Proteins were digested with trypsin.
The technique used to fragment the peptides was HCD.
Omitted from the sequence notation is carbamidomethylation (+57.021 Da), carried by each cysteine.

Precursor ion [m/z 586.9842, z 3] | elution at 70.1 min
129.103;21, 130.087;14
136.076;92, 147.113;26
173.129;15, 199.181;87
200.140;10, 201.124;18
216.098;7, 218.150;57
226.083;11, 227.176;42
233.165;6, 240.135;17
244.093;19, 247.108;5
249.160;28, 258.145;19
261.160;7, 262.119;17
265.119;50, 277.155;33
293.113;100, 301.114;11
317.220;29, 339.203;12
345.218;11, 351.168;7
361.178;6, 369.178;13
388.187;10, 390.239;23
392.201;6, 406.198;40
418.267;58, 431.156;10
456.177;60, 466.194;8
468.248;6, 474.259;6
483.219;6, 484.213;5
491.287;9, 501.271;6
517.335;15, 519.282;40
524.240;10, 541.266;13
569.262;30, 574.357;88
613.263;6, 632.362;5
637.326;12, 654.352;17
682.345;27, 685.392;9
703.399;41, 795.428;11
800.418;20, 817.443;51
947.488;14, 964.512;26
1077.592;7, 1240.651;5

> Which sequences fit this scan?
LIYEYLFNEGVTVAK (99%)

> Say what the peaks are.
293.113 [internal YE]; 136.076 [imm. Y]; 574.357 [y_6]; 199.181 [a_2]; 456.177 [internal YEY]; 418.267 [y_4]; 218.150 [y_2]; 817.443 [y_8]; 265.119 [internal YE-CO]; 227.176 [b_2]; 703.399 [y_7]; 406.198 [internal IYE]; 519.282 [b_4]; 277.155 [internal IY]; 569.262 [internal IYEY]; 317.220 [y_3]; 249.160 [internal IY-CO]; 682.345 [b_5]; 964.512 [y_9]; 147.113 [y_1]; 390.239 [b_3]; 129.103 [y_1-H2O]; 800.418 [y_8-NH3]; 244.093 [internal NE]; 258.145 [internal GVT]; 201.124 [y_2-NH3]; 654.352 [a_5]; 240.135 [internal GVT-H2O]; 262.119 [internal FN]; 517.335 [y_5]; 947.488 [y_9-NH3]; 130.087 [y_1-NH3]; 301.114 [internal NEG]; 226.083 [internal NE-H2O]; 795.428 [b_6]; 200.140 [y_2-H2O]; 388.187 [internal IYE-H2O]; 685.392 [y_7-H2O]; 491.287 [a_4]; 216.098 [internal NE-CO]; 1077.592 [y_10]; 261.160 [internal LF]; 233.165 [internal LF-CO]; 501.271 [b_4-H2O]; 1240.651 [y_11]

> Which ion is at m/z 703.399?
m/z 703.399 is labelled y_7, which refers to the last 7 residues (EGVTVAK), charge 1+.